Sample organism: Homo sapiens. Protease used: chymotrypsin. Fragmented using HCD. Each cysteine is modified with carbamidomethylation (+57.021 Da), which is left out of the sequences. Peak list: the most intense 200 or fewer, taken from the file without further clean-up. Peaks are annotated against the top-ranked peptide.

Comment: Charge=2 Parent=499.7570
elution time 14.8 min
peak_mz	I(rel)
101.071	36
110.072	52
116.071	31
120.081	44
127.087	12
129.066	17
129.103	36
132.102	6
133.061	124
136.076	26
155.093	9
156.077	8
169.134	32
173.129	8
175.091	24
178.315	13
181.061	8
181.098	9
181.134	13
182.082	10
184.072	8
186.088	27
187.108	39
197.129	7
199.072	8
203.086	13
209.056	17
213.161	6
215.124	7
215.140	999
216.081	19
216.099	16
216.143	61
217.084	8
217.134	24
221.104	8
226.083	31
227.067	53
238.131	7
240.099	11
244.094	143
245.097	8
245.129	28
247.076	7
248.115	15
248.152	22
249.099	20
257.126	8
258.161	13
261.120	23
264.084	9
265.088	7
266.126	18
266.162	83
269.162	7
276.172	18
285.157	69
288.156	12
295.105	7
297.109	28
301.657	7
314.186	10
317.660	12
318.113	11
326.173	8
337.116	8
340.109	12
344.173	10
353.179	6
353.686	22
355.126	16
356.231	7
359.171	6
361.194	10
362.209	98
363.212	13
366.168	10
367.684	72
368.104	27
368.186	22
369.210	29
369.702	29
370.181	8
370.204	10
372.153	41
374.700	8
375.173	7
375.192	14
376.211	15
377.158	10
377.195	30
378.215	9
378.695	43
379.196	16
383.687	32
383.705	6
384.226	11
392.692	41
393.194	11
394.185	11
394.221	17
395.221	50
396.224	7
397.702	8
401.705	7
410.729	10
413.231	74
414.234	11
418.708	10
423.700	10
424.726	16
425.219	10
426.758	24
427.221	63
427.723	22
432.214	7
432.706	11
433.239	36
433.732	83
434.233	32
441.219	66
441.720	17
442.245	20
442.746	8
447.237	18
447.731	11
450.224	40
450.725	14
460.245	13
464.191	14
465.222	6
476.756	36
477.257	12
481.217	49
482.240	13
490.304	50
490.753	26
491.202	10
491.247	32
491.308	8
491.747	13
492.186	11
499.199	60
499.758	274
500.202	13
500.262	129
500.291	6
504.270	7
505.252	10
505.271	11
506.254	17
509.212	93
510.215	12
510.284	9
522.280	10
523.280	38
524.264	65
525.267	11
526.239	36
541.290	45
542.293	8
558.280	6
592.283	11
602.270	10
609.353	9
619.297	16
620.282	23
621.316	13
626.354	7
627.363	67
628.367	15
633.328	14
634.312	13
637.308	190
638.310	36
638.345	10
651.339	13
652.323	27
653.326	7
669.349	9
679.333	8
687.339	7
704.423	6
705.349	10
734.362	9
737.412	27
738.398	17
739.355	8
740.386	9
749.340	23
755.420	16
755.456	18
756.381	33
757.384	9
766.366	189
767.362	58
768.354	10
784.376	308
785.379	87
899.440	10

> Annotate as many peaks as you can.
215.14 → y(2)
362.21 → y(3)
490.30 → y(4)
627.36 → y(5)
314.19 → y(5)^2+
755.42 → y(6)
378.22 → y(6)^2+
442.25 → y(7)^2+
244.09 → b(2)
372.15 → b(3)
509.21 → b(4)
637.31 → b(5)
784.38 → b(6)
392.69 → b(6)^2+
441.22 → b(7)^2+
197.13 → y(2)-18
738.40 → y(6)-17
369.70 → y(6)-17^2+
433.73 → y(7)-17^2+
226.08 → b(2)-18
227.07 → b(2)-17
355.13 → b(3)-17
491.20 → b(4)-18
492.19 → b(4)-17
619.30 → b(5)-18
620.28 → b(5)-17
766.37 → b(6)-18
383.69 → b(6)-18^2+
432.21 → b(7)-18^2+
432.71 → b(7)-17^2+
216.10 → a(2)
481.22 → a(4)
756.38 → a(6)
490.75 → precursor-18^2+
491.25 → precursor-17^2+
499.76 → precursor^2+
217.13 → int. FP-28
238.13 → int. QH-28
245.13 → int. FP
257.13 → int. QQ
266.13 → int. QH
266.16 → int. HK
276.17 → int. KF
394.19 → int. QQH
394.22 → int. QHK
413.23 → int. HKF
510.28 → int. HKFP
522.28 → int. QQHK
541.29 → int. QHKF
101.07 → immonium Q
110.07 → immonium H
120.08 → immonium F
216.14 → y(2) isotope
245.10 → b(2) isotope
363.21 → y(3) isotope
370.20 → y(6)-17^2+ isotope
393.19 → b(6)^2+ isotope
414.23 → int. HKF isotope
434.23 → y(7)-17^2+ isotope
441.72 → b(7)^2+ isotope
442.75 → y(7)^2+ isotope
491.75 → precursor-17^2+ isotope
500.26 → precursor^2+ isotope
510.22 → b(4) isotope
542.29 → int. QHKF isotope
628.37 → y(5) isotope
638.31 → b(5) isotope
757.38 → a(6) isotope
767.36 → b(6)-18 isotope
785.38 → b(6) isotope

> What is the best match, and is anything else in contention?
{"DQQHKFPV": 0.99}

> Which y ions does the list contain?
y2, y3, y4, y5, y6 and y7.

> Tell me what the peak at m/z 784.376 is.
The peak at m/z 784.376 is b(6): the first 6 residues (DQQHKF), charge 1+.

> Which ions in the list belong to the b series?
b2, b3, b4, b5, b6 and b7.

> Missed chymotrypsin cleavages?
None.